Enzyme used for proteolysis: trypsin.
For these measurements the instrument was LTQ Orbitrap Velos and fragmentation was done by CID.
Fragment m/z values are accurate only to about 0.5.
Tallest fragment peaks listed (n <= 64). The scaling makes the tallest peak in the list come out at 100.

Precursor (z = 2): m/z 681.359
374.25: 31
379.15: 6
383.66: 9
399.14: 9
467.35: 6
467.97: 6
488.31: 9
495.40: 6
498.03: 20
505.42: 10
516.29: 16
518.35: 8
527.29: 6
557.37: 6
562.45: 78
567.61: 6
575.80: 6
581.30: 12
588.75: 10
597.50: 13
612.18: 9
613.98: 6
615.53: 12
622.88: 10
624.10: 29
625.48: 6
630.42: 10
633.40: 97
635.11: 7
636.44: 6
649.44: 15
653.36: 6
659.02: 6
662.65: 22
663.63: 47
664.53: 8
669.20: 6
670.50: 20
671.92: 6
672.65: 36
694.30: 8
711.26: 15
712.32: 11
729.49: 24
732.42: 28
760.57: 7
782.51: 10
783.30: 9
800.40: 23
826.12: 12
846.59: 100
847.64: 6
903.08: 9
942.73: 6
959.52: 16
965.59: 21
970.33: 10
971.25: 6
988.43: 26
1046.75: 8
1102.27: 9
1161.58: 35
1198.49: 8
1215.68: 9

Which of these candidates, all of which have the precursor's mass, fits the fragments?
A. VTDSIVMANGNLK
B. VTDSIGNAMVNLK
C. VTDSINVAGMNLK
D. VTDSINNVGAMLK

C, i.e. VTDSINVAGMNLK.

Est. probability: 0.99
Assigned peaks: y_3 374.25, y_4 505.42, y_5 562.45, y_6 633.40, y_7 732.42, y_8 846.59, y_9 959.52, y_11 1161.58, y_11++ 581.30, b_5 516.29, b_6 630.42, b_7 729.49, b_8 800.40, b_10 988.43, b_12 1215.68, b_8-H2O 782.51, b_12-NH3 1198.49, a_5 or y_4-NH3 488.31, prec-H2O++ 672.65, y_8 isotope 847.64